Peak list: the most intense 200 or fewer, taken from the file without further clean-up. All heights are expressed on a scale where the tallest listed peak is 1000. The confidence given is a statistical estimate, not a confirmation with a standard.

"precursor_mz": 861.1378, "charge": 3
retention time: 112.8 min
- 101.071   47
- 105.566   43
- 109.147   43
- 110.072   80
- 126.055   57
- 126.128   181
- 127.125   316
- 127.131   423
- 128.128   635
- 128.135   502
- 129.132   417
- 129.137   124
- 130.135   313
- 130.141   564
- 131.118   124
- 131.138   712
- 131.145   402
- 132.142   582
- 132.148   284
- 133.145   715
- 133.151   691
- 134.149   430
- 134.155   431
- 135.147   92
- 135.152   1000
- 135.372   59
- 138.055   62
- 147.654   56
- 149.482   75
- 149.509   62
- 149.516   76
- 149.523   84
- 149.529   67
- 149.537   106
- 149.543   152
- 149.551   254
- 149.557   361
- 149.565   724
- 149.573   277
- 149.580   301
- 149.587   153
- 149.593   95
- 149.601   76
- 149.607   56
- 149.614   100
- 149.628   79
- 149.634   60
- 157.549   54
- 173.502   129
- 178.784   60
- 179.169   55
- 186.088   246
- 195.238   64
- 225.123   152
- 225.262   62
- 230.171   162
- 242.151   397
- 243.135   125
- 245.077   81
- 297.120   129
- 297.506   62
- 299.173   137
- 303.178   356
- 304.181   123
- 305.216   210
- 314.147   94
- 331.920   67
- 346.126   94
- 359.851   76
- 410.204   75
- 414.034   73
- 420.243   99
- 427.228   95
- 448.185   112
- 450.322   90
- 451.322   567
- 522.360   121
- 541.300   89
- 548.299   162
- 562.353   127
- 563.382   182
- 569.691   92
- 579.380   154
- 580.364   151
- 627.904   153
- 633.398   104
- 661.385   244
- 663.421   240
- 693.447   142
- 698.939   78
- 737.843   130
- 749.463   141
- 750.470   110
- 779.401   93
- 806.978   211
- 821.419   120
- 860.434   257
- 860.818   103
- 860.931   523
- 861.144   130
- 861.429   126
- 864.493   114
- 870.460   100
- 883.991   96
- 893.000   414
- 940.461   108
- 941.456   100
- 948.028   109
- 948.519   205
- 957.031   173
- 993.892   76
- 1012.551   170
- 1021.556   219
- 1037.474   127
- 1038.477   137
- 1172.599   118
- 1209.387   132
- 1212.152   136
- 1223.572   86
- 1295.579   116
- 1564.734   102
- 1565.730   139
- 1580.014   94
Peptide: LQGQLEQGDDTAAEK[TMTpro]LEK[TMTpro] 99%
Error: +0.9 ppm
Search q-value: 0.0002
Source protein: ATP-binding cassette sub-family F member 1 (Abcf1, Q6P542)
Stretches of unproven order: L1-Q2
Labelled peaks:
* 451.322 = y1
* 580.364 = y2
* 693.447 = y3
* 563.382 = y4 2+
* 627.904 = y5 2+
* 663.421 = y6 2+
* 698.939 = y7 2+
* 749.463 = y8 2+
* 806.978 = y9 2+
* 864.493 = y10 2+
* 893.000 = y11 2+
* 957.031 = y12 2+
* 1021.556 = y13 2+
* 242.151 = b2
* 299.173 = b3
* 427.228 = b4
* 562.353 = y2-H2O
* 883.991 = y11-H2O 2+
* 948.028 = y12-H2O 2+
* 948.519 = y12-NH3 2+
* 1012.551 = y13-H2O 2+
* 225.123 = b2-NH3
* 410.204 = b4-NH3
* 779.401 = b7-H2O
* 861.144 = p 3+
* 314.147 = int. QGQ
* 101.071 = Q immonium
* 305.216 = intact tag
* 126.128 = reporter
* 127.125 = reporter
* 127.131 = reporter
* 128.128 = reporter
* 128.135 = reporter
* 129.132 = reporter
* 129.137 = reporter
* 130.135 = reporter
* 130.141 = reporter
* 131.138 = reporter
* 131.145 = reporter
* 132.142 = reporter
* 132.148 = reporter
* 133.145 = reporter
* 133.151 = reporter
* 134.149 = reporter
* 134.155 = reporter
* 135.147 = reporter
* 135.152 = reporter

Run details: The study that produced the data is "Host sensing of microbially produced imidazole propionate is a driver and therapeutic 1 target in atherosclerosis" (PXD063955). Organism of origin: Mus musculus. For digestion, trypsin was used. Data were collected with HCD fragmentation on Orbitrap Fusion.